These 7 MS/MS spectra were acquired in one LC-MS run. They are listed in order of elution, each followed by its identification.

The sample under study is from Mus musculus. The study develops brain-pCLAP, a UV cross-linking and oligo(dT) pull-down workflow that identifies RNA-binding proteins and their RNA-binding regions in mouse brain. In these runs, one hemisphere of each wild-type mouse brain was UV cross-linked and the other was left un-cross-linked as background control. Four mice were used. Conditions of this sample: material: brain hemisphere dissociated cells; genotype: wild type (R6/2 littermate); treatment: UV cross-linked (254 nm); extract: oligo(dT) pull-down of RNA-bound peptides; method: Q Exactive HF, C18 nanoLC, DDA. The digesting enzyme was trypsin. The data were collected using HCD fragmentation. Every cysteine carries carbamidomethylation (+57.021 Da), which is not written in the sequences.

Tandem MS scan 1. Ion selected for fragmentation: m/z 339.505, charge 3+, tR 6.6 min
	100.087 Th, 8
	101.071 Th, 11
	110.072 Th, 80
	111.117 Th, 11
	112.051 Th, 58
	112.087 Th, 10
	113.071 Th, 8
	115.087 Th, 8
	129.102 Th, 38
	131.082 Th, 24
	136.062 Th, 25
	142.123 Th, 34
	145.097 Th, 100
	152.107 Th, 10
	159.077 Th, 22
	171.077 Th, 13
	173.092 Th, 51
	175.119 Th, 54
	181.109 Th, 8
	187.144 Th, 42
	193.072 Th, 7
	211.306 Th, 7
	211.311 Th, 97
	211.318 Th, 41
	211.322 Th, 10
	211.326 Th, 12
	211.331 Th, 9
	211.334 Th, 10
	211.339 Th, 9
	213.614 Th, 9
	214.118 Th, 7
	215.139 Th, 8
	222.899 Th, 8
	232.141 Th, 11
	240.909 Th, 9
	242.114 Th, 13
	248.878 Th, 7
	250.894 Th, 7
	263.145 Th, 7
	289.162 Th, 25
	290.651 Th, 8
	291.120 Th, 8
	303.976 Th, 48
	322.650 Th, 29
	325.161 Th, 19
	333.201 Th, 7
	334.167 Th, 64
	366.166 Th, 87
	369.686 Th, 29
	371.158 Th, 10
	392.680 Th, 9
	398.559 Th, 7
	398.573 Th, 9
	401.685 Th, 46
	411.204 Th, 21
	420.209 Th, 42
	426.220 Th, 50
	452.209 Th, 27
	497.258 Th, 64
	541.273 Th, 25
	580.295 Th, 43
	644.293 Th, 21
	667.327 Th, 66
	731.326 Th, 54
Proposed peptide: ITASM[Oxidation]AHNR
Match confidence: 0.99
Molecular formula: C40H69N15O14S
Neutral mass: 1015.493 Da
Explained peaks: 110.072 (imm(H)), 112.087 (imm(R-NH3)), 175.119 (y1), 187.144 (a2), 213.614 (y3++), 215.139 (b2), 289.162 (y2), 290.651 (y5-CH4SO++), 322.650 (y5++), 334.167 (y6-CH4SO++), 366.166 (y6++), 369.686 (y7-CH4SO++), 392.680 (y7-H2O++), 401.685 (y7++), 420.209 (y8-CH4SO++), 426.220 (y3), 452.209 (y8++), 497.258 (y4), 580.295 (y5-CH4SO), 644.293 (y5), 667.327 (y6-CH4SO), 731.326 (y6)

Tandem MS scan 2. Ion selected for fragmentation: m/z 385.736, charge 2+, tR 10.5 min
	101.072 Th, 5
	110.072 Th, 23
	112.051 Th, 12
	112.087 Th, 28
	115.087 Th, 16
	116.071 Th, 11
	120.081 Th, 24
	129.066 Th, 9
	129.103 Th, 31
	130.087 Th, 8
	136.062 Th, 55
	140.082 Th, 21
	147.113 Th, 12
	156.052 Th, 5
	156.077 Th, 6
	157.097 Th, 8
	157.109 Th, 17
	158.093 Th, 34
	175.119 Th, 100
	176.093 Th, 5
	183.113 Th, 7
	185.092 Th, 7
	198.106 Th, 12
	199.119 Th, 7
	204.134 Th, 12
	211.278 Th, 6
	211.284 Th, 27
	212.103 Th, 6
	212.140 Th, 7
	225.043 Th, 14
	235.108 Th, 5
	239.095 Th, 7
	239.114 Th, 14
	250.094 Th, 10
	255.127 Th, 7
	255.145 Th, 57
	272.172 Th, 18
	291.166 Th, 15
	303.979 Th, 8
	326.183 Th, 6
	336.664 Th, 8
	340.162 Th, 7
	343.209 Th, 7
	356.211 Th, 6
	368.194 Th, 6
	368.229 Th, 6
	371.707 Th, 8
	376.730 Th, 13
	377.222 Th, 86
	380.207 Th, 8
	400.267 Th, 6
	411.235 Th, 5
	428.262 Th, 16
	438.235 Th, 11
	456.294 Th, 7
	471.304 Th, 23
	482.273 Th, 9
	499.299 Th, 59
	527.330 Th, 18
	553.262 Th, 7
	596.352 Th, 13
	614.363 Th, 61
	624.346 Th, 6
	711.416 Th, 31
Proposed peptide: RSALAPR
Match confidence: 0.99
Molecular formula: C32H59N13O9
Neutral mass: 769.457 Da
Explained peaks: 112.087 (imm(R-NH3)), 157.109 (y1-H2O), 158.093 (y1-NH3), 175.119 (y1), 255.145 (y2-NH3), 272.172 (y2), 326.183 (y3-NH3), 343.209 (y3), 376.730 (precursor-H2O++), 377.222 (precursor-NH3++), 400.267 (a4), 411.235 (b4-NH3), 428.262 (b4), 456.294 (y4), 471.304 (a5), 482.273 (b5-NH3), 499.299 (b5), 527.330 (y5), 596.352 (b6), 614.363 (y6)

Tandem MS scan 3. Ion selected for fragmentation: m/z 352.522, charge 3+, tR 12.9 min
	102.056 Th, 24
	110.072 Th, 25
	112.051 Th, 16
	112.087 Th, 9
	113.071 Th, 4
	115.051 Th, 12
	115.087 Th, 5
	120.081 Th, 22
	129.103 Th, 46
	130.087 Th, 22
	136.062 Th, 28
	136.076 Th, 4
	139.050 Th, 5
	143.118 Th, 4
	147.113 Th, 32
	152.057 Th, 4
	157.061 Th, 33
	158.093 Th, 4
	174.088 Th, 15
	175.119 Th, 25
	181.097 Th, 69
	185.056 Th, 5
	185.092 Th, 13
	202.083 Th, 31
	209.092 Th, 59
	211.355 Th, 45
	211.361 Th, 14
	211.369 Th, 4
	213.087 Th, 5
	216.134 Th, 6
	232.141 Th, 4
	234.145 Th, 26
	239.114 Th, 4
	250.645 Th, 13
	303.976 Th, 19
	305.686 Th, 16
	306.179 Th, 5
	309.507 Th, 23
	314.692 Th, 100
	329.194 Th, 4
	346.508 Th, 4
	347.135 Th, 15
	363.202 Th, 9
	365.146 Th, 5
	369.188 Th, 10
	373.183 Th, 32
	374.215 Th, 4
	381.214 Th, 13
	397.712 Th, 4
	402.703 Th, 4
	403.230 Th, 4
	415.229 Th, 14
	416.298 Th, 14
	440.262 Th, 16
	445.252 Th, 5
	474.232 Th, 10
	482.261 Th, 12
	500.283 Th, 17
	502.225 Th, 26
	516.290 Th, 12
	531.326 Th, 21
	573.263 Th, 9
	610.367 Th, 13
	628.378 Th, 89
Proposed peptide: EPSNPDRLK
Match confidence: 0.99
Molecular formula: C44H74N14O16
Neutral mass: 1054.544 Da
Explained peaks: 102.056 (a1), 112.087 (imm(R-NH3)), 129.103 (y1-H2O), 130.087 (y1-NH3), 147.113 (y1), 209.092 (b2-H2O), 305.686 (y5-H2O++), 306.179 (y5-NH3++), 309.507 (y8+++), 314.692 (y5++), 363.202 (y6-NH3++), 369.188 (PDR internal), 415.229 (y7++), 416.298 (y3), 531.326 (y4), 610.367 (y5-H2O), 628.378 (y5)

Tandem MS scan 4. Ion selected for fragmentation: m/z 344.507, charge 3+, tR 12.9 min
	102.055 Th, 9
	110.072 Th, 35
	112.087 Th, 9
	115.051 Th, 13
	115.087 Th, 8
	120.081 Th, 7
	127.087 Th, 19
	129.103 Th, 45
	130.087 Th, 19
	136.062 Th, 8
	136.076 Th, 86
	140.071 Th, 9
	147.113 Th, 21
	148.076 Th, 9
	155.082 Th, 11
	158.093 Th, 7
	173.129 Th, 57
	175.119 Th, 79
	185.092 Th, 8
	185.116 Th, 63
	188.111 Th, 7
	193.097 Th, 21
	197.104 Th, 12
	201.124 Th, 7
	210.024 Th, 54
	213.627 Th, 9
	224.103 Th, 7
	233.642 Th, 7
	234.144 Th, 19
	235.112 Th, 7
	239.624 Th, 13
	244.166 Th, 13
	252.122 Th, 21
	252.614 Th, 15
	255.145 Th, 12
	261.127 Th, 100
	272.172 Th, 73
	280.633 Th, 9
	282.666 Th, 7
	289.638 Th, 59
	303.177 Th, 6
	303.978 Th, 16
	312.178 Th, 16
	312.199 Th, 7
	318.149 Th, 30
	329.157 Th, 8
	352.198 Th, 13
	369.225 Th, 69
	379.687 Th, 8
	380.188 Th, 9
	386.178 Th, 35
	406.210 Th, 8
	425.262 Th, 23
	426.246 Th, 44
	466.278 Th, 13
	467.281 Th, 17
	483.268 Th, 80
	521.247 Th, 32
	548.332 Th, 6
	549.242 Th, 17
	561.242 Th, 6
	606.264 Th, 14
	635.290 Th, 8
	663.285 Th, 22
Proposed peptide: GRDGYGGPPR
Match confidence: 0.99
Molecular formula: C43H66N16O14
Neutral mass: 1030.499 Da
Explained peaks: 112.087 (imm(R-NH3)), 115.051 (GG internal), 127.087 (GP-CO internal), 136.076 (imm(Y)), 155.082 (GP internal), 158.093 (y1-NH3), 175.119 (y1), 185.116 (y3++), 197.104 (b2-NH3), 213.627 (y4++), 255.145 (y2-NH3), 272.172 (y2), 329.157 (b3), 352.198 (y3-NH3), 369.225 (y3), 386.178 (b4), 426.246 (y4), 483.268 (y5), 521.247 (a5), 549.242 (b5), 606.264 (b6), 635.290 (a7), 663.285 (b7)

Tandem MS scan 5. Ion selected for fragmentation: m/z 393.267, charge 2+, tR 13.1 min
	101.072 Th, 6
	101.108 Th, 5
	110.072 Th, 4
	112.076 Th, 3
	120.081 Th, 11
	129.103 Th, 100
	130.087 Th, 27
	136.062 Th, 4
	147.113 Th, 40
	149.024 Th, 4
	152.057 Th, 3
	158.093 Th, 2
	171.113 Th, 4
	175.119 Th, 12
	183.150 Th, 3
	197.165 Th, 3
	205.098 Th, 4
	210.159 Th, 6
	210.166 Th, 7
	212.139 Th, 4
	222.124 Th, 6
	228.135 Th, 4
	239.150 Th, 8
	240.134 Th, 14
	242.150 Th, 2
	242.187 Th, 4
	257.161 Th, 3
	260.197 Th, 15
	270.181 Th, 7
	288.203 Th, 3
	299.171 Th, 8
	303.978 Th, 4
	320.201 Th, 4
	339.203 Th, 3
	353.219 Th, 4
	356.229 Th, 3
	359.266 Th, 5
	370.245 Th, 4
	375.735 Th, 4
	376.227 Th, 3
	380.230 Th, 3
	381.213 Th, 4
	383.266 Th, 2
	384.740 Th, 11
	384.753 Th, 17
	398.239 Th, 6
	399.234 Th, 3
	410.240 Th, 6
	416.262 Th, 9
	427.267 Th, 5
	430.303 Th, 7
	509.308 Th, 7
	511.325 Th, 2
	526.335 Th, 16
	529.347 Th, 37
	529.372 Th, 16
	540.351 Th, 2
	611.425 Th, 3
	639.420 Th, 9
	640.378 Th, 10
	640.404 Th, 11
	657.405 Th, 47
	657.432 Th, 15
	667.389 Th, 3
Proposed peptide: KQVAVLK
Match confidence: 0.99
Molecular formula: C36H68N10O9
Neutral mass: 784.519 Da
Explained peaks: 101.072 (imm(Q)), 101.108 (a1), 129.103 (y1-H2O), 130.087 (y1-NH3), 147.113 (y1), 239.150 (b2-H2O), 240.134 (b2-NH3), 242.187 (y2-H2O), 257.161 (b2), 260.197 (y2), 270.181 (VAV internal), 299.171 (QVA internal), 339.203 (b3-NH3), 356.229 (b3), 359.266 (y3), 383.266 (VAVL internal), 384.753 (precursor-NH3++), 398.239 (QVAV internal), 410.240 (b4-NH3), 427.267 (b4), 430.303 (y4), 509.308 (b5-NH3), 526.335 (b5), 529.372 (y5), 611.425 (a6), 639.420 (b6), 640.404 (y6-NH3), 657.432 (y6)

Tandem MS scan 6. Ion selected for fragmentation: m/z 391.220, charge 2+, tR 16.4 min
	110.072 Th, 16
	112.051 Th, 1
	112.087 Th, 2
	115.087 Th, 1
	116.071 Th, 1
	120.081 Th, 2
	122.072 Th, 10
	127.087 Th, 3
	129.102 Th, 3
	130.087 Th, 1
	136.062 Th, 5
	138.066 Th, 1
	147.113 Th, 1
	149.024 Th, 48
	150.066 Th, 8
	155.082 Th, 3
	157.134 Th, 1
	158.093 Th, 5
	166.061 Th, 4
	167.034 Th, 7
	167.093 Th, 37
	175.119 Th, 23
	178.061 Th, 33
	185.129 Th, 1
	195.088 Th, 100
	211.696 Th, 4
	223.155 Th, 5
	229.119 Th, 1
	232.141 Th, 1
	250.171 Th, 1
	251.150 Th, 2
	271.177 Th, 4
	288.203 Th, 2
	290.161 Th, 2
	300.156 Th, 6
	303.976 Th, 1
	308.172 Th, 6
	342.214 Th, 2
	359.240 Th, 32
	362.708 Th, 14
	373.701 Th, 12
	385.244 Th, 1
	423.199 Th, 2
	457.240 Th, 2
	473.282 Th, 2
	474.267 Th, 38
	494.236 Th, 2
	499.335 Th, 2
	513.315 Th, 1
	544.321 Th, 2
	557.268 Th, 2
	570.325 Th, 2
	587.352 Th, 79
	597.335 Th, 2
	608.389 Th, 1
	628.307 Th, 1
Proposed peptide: GHIDALR
Match confidence: 0.99
Molecular formula: C33H56N12O10
Neutral mass: 780.425 Da
Explained peaks: 110.072 (imm(H)), 112.087 (imm(R-NH3)), 157.134 (AL-CO internal), 158.093 (y1-NH3), 167.093 (a2), 175.119 (y1), 185.129 (AL internal), 195.088 (b2), 223.155 (HI-CO internal), 229.119 (ID internal), 251.150 (HI internal), 271.177 (y2-NH3), 288.203 (y2), 290.161 (b3-H2O), 300.156 (IDA internal), 308.172 (b3), 342.214 (y3-NH3), 359.240 (y3), 362.708 (y6++), 423.199 (b4), 457.240 (y4-NH3), 474.267 (y4), 494.236 (b5), 570.325 (y5-NH3), 587.352 (y5)

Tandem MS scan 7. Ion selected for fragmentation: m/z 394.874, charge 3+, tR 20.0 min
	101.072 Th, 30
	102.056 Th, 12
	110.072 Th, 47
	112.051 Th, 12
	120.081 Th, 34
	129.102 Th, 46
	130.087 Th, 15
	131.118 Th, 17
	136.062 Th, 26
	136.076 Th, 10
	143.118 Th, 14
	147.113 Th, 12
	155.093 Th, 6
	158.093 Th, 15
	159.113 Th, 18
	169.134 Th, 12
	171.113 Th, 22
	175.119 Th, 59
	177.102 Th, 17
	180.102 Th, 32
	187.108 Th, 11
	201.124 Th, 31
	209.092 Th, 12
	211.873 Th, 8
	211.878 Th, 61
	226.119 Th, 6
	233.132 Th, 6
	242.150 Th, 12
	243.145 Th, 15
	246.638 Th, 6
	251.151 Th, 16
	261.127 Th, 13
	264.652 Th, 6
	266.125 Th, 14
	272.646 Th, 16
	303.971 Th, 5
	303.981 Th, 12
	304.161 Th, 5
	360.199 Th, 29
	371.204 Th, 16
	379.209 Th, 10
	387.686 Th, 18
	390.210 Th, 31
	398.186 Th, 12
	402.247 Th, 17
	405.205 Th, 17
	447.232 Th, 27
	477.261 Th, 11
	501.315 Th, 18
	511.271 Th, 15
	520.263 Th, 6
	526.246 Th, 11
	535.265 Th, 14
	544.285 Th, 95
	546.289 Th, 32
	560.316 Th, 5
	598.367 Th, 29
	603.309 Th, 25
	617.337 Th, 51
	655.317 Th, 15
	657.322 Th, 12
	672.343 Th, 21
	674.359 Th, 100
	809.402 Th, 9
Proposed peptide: IM[Oxidation]IHQPSGGAR
Match confidence: 0.99
Molecular formula: C49H83N17O15S
Neutral mass: 1181.600 Da
Explained peaks: 101.072 (imm(Q)), 110.072 (imm(H)), 158.093 (y1-NH3), 175.119 (y1), 233.132 (a2), 261.127 (b2), 272.646 (y6++), 360.199 (y4), 379.209 (IHQ internal), 398.186 (M[Oxidation]IH internal), 405.205 (y8++), 447.232 (y5), 511.271 (b4), 526.246 (M[Oxidation]IHQ internal), 535.265 (y10++), 544.285 (y6), 655.317 (y7-NH3), 672.343 (y7), 809.402 (y8)